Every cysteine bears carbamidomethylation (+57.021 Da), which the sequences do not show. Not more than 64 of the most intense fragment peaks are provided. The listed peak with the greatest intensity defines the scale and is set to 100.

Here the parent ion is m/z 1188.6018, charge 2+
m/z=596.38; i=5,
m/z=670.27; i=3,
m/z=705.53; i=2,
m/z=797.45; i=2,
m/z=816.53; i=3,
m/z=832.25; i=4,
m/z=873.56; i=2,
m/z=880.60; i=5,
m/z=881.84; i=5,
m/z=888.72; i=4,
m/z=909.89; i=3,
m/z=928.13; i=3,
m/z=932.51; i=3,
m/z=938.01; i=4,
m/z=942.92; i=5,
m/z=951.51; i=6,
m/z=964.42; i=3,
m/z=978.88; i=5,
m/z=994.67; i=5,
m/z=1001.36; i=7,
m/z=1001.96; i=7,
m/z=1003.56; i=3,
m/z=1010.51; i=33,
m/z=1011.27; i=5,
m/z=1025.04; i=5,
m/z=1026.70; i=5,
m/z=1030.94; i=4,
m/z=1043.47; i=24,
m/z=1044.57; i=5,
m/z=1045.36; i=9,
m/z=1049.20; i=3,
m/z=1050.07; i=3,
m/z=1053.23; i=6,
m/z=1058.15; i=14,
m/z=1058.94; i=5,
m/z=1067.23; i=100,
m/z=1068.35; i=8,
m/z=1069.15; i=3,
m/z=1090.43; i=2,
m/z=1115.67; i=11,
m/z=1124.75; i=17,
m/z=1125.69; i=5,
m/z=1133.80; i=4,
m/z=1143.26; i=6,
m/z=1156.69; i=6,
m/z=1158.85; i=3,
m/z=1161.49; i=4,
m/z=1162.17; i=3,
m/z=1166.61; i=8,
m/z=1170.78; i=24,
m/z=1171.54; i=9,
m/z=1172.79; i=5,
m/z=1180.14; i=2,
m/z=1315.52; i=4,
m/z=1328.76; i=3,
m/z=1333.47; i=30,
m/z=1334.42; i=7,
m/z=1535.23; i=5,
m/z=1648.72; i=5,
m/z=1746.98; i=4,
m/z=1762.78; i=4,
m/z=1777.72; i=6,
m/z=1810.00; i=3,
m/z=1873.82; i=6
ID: KLDKENLSDERASGQSCTLPK [99%]
Intensity explained: 53%
Bonds covered: 6 of 20
From protein: Regulator of nonsense transcripts 3B (UPF3B, Q9BZI7)
Position in protein: 303-323
Organism: Homo sapiens
What each peak is: 1067.23 -> b19++; 1010.51 -> y18++ or b18++; 1333.47 -> y12; 1043.47 -> b9; 1124.75 -> y20++; 1058.15 -> b19-H2O++; 1115.67 -> b20++ or y20-H2O++; 1334.42 -> y12 13C; 1873.82 -> y17-H2O; 1044.57 -> b9 13C; 1648.72 -> y15; 596.38 -> b5-H2O; 1762.78 -> y16; 1315.52 -> y12-H2O; 1328.76 -> b11

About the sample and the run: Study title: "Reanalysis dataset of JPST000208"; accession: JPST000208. The sample under study is from Homo sapiens. Sample details: material: cultured cells; health: colorectal cancer; mixed cell lines: SW480 (non-metastatic) and SW620 (metastatic). Proteins were cut into peptides with trypsin. Run on LTQ Orbitrap Velos. Expect fragment mass errors of up to 0.5 m/z.